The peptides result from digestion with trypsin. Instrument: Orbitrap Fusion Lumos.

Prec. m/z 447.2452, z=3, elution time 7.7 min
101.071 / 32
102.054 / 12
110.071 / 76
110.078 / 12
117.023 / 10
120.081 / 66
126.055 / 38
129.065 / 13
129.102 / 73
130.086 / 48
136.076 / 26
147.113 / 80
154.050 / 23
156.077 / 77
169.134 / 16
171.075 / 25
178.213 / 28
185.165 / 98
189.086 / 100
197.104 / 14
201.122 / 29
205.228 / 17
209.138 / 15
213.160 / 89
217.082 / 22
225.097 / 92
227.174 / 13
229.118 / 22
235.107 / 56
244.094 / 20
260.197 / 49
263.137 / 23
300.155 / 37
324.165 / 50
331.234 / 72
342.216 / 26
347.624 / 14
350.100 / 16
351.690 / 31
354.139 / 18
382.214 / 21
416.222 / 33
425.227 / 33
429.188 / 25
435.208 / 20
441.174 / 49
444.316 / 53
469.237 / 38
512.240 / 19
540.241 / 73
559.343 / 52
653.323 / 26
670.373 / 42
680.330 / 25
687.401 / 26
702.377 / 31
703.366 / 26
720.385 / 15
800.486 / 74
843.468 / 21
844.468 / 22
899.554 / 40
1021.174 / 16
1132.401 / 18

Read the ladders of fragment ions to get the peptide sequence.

The precursor, m/z 447.2452 with charge state 3+, has neutral mass 1338.714 Da.

y ladder, starting at 19.018 for water plus a proton, read from the C-terminus:
y1 147.113: +128.095 = K
y2 260.197: +113.084 = L/I
y3 331.234: +71.037 = A
y4 444.316: +113.082 = L/I
y5 559.343: +115.027 = D
y6 687.401: +128.058 = Q
y7 800.486: +113.085 = L/I
y8 899.554: +99.068 = V
Intact peptide (MH+) less the final y ion: 440.17 = a gap that this step does not resolve

Here is the b series, read from the N-terminus and starting from a proton (1.007):
b2 217.082: +216.075 = a gap that may be D + T, or E + S (this step gives no order)
b4 441.174: +224.092 = a gap that may be H + S (this step gives no order)
b5 540.241: +99.067 = V
b6 653.323: +113.082 = L/I

Combined: [gap 216.075][gap 224.092]VLQDLALK. These steps give only the mass of each gap. L stands for leucine or isoleucine, which have the same mass.

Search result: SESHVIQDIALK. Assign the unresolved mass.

SE weighs 216.075, for the gap of 216.075.
SH weighs 224.091, for the gap of 224.092.
Calculated mass 1338.714 Da; observed 1338.714 Da.

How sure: confident
Ions assigned:
m/z 189.086: a2
m/z 147.113: y1
m/z 110.071: imm H
m/z 800.486: y7
m/z 540.241: b5
m/z 129.102: y1-18
m/z 331.234: y3
m/z 444.316: y4
m/z 559.343: y5
m/z 324.165: int. SHV
m/z 441.174: b4
m/z 260.197: y2
m/z 130.086: y1-17
m/z 670.373: y6-17
m/z 899.554: y8
m/z 300.155: int. DIA
m/z 101.071: imm Q
m/z 653.323: b6
m/z 687.401: y6
m/z 217.082: b2
m/z 354.139: int. ESH
m/z 102.054: imm E